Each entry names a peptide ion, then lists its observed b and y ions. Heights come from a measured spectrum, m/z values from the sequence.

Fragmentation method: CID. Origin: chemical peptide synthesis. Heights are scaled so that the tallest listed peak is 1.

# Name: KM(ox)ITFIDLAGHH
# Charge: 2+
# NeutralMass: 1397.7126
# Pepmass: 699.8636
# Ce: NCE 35
635.816 Th / 1.000 "y11++"
1243.650 Th / 0.818 "b11+"
622.329 Th / 0.477 "b11++"
534.278 Th / 0.409 "y5+"
865.449 Th / 0.364 "b7+"
1010.505 Th / 0.341 "y9+"
649.305 Th / 0.318 "y6+"
1123.589 Th / 0.295 "y10+"
909.458 Th / 0.250 "y8+"
637.338 Th / 0.227 "b5+"
1270.625 Th / 0.227 "y11+"
762.389 Th / 0.182 "y7+"
350.157 Th / 0.159 "y3+"
421.194 Th / 0.159 "y4+"
1049.570 Th / 0.136 "b9+"
750.422 Th / 0.114 "b6+"
1106.591 Th / 0.114 "b10+"
562.298 Th / 0.091 "y10++"
978.533 Th / 0.091 "b8+"
381.698 Th / 0.068 "y7++"
389.222 Th / 0.068 "b3+"
490.269 Th / 0.068 "b4+"
505.756 Th / 0.068 "y9++"
276.138 Th / 0.045 "b2+"
293.136 Th / 0.045 "y2+"
325.156 Th / 0.045 "y6++"
489.770 Th / 0.045 "b8++"
525.289 Th / 0.045 "b9++"
375.715 Th / 0.023 "b6++"
455.233 Th / 0.023 "y8++"

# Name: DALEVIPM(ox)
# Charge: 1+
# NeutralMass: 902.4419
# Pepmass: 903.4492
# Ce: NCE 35
641.350 Th / 1.000 "b6+"
528.266 Th / 0.460 "b5+"
263.106 Th / 0.110 "y2+"
376.190 Th / 0.060 "y3+"
429.198 Th / 0.040 "b4+"
300.155 Th / 0.020 "b3+"
475.258 Th / 0.020 "y4+"
717.385 Th / 0.020 "y6+"

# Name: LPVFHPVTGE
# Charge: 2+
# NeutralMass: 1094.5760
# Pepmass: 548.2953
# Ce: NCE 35
491.753 Th / 1.000 "y9++"
502.251 Th / 0.380 "y5+"
790.461 Th / 0.370 "b7+"
594.340 Th / 0.290 "b5+"
885.446 Th / 0.260 "y8+"
306.130 Th / 0.170 "y3+"
786.378 Th / 0.140 "y7+"
446.258 Th / 0.110 "b8++"
982.499 Th / 0.100 "y9+"
891.509 Th / 0.090 "b8+"
211.144 Th / 0.060 "b2+"
474.769 Th / 0.060 "b9++"
205.082 Th / 0.050 "y2+"
443.227 Th / 0.050 "y8++"
639.310 Th / 0.050 "y6+"
457.281 Th / 0.040 "b4+"
691.393 Th / 0.040 "b6+"
948.530 Th / 0.040 "b9+"
310.213 Th / 0.030 "b3+"
395.734 Th / 0.020 "b7++"
297.674 Th / 0.010 "b5++"

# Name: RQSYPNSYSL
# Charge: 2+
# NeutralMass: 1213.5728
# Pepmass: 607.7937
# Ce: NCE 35
542.246 Th / 1.000 "b9++"
535.262 Th / 0.290 "b4+"
996.453 Th / 0.260 "b8+"
680.325 Th / 0.240 "y6+"
498.730 Th / 0.160 "b8++"
219.134 Th / 0.120 "y2+"
583.272 Th / 0.090 "y5+"
833.390 Th / 0.070 "b7+"
382.197 Th / 0.050 "y3+"
746.358 Th / 0.040 "b6+"
469.229 Th / 0.030 "y4+"
843.388 Th / 0.030 "y7+"
1083.485 Th / 0.030 "b9+"
372.199 Th / 0.020 "b3+"
417.199 Th / 0.020 "b7++"
632.315 Th / 0.020 "b5+"
285.167 Th / 0.010 "b2+"

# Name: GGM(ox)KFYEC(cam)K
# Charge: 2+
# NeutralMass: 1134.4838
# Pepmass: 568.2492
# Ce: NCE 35
307.143 Th / 1.000 "y2+"
829.355 Th / 0.980 "b7+"
746.318 Th / 0.880 "y5+"
599.249 Th / 0.450 "y4+"
874.413 Th / 0.310 "y6+"
989.386 Th / 0.230 "b8+"
511.228 Th / 0.220 "y7++"
700.312 Th / 0.200 "b6+"
436.186 Th / 0.140 "y3+"
262.086 Th / 0.130 "b3+"
390.181 Th / 0.120 "b4+"
437.710 Th / 0.070 "y6++"
539.738 Th / 0.060 "y8++"
373.663 Th / 0.020 "y5++"
415.181 Th / 0.020 "b7++"
495.196 Th / 0.020 "b8++"

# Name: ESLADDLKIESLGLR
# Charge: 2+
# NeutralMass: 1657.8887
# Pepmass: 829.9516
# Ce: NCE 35
787.467 Th / 1.000 "y7+"
674.383 Th / 0.748 "y6+"
915.562 Th / 0.737 "y8+"
1028.646 Th / 0.707 "y9+"
345.224 Th / 0.677 "y3+"
765.430 Th / 0.465 "y14++"
545.341 Th / 0.434 "y5+"
1314.679 Th / 0.414 "b12+"
1143.673 Th / 0.354 "y10+"
1258.700 Th / 0.354 "y11+"
721.914 Th / 0.313 "y13++"
665.372 Th / 0.283 "y12++"
572.340 Th / 0.222 "y10++"
985.520 Th / 0.212 "b9+"
1114.563 Th / 0.212 "b10+"
1329.737 Th / 0.172 "y12+"
458.309 Th / 0.151 "y4+"
514.827 Th / 0.151 "y9++"
631.257 Th / 0.141 "b6+"
744.341 Th / 0.111 "b7+"
629.854 Th / 0.081 "y11++"
516.230 Th / 0.061 "b5+"
657.843 Th / 0.051 "b12++"
1201.595 Th / 0.051 "b11+"
1484.784 Th / 0.051 "b14+"
872.436 Th / 0.040 "b8+"
330.166 Th / 0.030 "b3+"
742.896 Th / 0.030 "b14++"
288.203 Th / 0.020 "y2+"
401.203 Th / 0.020 "b4+"
493.264 Th / 0.020 "b9++"
557.785 Th / 0.020 "b10++"
686.354 Th / 0.020 "b13++"
1371.700 Th / 0.020 "b13+"
1442.821 Th / 0.020 "y13+"

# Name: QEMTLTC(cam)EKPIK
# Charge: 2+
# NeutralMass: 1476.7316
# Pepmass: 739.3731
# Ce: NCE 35
875.466 Th / 1.000 "y7+"
675.344 Th / 0.700 "y11++"
357.250 Th / 0.600 "y3+"
610.823 Th / 0.600 "y10++"
774.418 Th / 0.500 "y6+"
485.345 Th / 0.400 "y4+"
988.550 Th / 0.400 "y8+"
1089.597 Th / 0.400 "y9+"
666.320 Th / 0.300 "b11++"
1220.638 Th / 0.300 "y10+"
1121.497 Th / 0.200 "b9+"
1331.633 Th / 0.200 "b11+"
258.108 Th / 0.100 "b2+"
545.302 Th / 0.100 "y9++"
614.387 Th / 0.100 "y5+"
704.328 Th / 0.100 "b6+"
993.402 Th / 0.100 "b8+"

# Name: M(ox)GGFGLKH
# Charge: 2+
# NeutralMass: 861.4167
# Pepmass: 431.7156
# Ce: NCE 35
156.077 Th / 1.000 "y1+"
579.260 Th / 0.450 "b6+"
707.354 Th / 0.420 "b7+"
454.277 Th / 0.380 "y4+"
409.154 Th / 0.320 "b4+"
205.064 Th / 0.250 "b2+"
262.086 Th / 0.180 "b3+"
601.346 Th / 0.180 "y5+"
658.367 Th / 0.180 "y6+"
354.181 Th / 0.170 "b7++"
284.172 Th / 0.160 "y2+"
715.389 Th / 0.150 "y7+"
397.256 Th / 0.140 "y3+"
329.687 Th / 0.120 "y6++"
466.175 Th / 0.100 "b5+"
358.198 Th / 0.080 "y7++"
301.176 Th / 0.010 "y5++"

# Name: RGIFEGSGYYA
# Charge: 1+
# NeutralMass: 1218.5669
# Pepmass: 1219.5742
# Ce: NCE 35
603.325 Th / 1.000 "b5+"
1130.526 Th / 0.440 "b10+"
967.463 Th / 0.170 "b9+"
804.400 Th / 0.130 "b8+"
474.282 Th / 0.070 "b4+"
747.378 Th / 0.060 "b7+"
660.346 Th / 0.050 "b6+"
893.368 Th / 0.030 "y8+"
1006.452 Th / 0.030 "y9+"
473.203 Th / 0.020 "y4+"
1063.473 Th / 0.020 "y10+"
560.235 Th / 0.010 "y5+"
617.257 Th / 0.010 "y6+"
746.299 Th / 0.010 "y7+"